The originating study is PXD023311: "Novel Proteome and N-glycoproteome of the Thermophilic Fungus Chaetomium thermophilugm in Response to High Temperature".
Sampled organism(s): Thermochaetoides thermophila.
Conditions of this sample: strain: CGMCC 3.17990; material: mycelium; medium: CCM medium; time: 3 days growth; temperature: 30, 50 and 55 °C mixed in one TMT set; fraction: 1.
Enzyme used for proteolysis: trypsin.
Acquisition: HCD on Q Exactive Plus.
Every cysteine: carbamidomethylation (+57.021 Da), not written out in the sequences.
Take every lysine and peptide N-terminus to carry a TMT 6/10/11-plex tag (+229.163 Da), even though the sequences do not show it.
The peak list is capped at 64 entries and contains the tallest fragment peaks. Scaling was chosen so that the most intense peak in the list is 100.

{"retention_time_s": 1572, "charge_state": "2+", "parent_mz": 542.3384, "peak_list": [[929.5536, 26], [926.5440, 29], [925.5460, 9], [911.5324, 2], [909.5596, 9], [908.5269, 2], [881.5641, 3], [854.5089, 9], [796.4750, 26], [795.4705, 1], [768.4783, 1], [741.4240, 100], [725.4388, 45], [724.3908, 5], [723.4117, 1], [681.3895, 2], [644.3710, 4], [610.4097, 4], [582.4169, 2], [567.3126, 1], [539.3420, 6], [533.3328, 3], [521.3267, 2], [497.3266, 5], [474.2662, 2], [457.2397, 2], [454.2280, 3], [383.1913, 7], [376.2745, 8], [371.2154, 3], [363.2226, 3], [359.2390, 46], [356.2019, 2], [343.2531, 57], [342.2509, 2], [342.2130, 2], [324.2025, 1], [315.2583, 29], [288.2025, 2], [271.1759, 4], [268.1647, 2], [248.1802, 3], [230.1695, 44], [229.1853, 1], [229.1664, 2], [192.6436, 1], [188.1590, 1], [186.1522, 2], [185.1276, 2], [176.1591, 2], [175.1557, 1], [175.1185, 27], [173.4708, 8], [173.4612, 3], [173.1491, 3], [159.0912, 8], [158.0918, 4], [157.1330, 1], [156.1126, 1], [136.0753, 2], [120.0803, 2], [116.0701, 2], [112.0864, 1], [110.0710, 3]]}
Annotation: y1 at 175.1185, y2 at 288.2025, y3 at 359.2390, y4 at 474.2662, y6 at 644.3710, y7 at 741.4240, y7²⁺ at 371.2154, b1 at 343.2531, b3 at 497.3266, b4 at 610.4097, b5 at 725.4388, b6 at 796.4750, b7 at 909.5596, y1-NH3 at 158.0918, y2-NH3 at 271.1759, y3-NH3 at 342.2130, y4-NH3 at 457.2397, y7-H2O at 723.4117, y7-NH3 at 724.3908, a1 at 315.2583, a4 at 582.4169, a6 at 768.4783, a7 at 881.5641, precursor-H2O²⁺ at 533.3328, int AL-CO at 157.1330, int AL at 185.1276, int PGL at 268.1647, int PGLD at 383.1913, int PGLDA at 454.2280, int PGLDAL at 567.3126, R-NH3 immonium at 112.0864, intact tag at 230.1695
Best candidate: LPGLDALR [high]
Theoretical neutral mass: 1082.6651 Da | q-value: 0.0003 | From protein: Putative ubiquitin binding protein (CTHT_0004050, G0RZS8) | Precursor neutral mass: 1082.662 Da | Order not fixed by the main ion series: none